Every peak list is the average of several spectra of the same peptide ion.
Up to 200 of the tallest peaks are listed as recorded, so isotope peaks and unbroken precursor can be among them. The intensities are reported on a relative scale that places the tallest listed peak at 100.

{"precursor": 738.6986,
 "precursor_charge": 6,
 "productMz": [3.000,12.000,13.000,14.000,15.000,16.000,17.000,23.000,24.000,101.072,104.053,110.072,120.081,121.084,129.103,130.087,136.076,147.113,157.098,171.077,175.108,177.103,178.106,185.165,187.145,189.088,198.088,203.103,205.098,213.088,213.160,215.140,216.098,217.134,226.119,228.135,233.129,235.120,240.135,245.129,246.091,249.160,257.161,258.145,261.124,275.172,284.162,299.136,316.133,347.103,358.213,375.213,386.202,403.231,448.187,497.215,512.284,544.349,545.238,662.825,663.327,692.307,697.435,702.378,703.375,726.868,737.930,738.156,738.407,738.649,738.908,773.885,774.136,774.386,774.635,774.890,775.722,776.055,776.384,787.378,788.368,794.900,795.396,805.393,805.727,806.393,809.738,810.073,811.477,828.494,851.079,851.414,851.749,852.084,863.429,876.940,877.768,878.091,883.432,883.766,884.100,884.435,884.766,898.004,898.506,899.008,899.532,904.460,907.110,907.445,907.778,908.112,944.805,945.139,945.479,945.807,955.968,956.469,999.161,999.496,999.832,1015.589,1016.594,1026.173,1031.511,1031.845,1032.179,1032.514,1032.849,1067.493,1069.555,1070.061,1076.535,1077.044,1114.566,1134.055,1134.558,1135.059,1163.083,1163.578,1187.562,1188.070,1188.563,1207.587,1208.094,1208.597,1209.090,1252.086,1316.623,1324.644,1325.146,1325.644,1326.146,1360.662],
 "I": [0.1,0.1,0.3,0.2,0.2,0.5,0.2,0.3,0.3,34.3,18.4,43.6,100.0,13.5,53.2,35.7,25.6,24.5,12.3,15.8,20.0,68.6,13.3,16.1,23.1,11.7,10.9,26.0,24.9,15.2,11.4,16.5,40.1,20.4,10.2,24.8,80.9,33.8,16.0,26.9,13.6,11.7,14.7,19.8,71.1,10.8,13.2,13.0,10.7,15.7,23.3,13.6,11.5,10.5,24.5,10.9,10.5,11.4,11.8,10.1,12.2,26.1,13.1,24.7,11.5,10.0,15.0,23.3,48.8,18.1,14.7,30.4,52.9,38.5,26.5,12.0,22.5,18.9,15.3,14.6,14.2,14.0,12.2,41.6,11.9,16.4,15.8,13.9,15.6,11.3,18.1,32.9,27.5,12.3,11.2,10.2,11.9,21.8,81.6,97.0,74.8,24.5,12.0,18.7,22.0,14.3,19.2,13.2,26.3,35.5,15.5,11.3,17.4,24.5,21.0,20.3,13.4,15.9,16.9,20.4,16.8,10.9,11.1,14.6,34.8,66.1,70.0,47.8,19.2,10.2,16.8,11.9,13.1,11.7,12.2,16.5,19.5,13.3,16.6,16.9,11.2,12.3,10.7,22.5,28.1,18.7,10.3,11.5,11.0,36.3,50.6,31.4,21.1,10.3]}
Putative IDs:
1) TTMNPFLVQ(deam)STLPYLAPHFDQIAN(deam)HHYRPAFDEGIQQK (likely)
2) TTMNPFLVQSTLPYLAPHFDQ(deam)IAN(deam)HHYRPAFDEGIQQK (unlikely)
Ion assignments, taking the likeliest candidate:
- 120.081: imm(F)
- 129.103: y_1-H2O
- 110.072: imm(H)
- 805.393: b_7
- 130.087: y_1-NH3
- 101.072: imm(Q)
- 851.414: y_21^3
- 851.749: y_21^3 M+1
- 692.307: b_6
- 203.103: b_2
- 136.076: imm(Y)
- 702.378: y_6
- 147.113: y_1
- 448.187: b_4
- 358.213: internal PFL
- 175.108: a_2
- 258.145: y_2-NH3
- 104.053: imm(M)
- 806.393: b_7 M+1
- 257.161: y_2-H2O
- 787.378: b_7-H2O
- 788.368: b_7-NH3
- 794.900: y_13^2
- 121.084: imm(F) M+1
- 904.460: b_8
- 852.084: y_21^3 M+2
- 1114.566: y_10-H2O
- 795.396: y_13^2 M+1
- 545.238: b_5
- 703.375: y_6 M+1
- 386.202: y_3-NH3
- 863.429: y_14^2
- 497.215: internal PHFD
- 275.172: y_2
- 316.133: b_3-H2O
- 403.231: y_3
- 1360.662: y_23^2

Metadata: This one is from Escherichia coli. Fragmentation was carried out by HCD.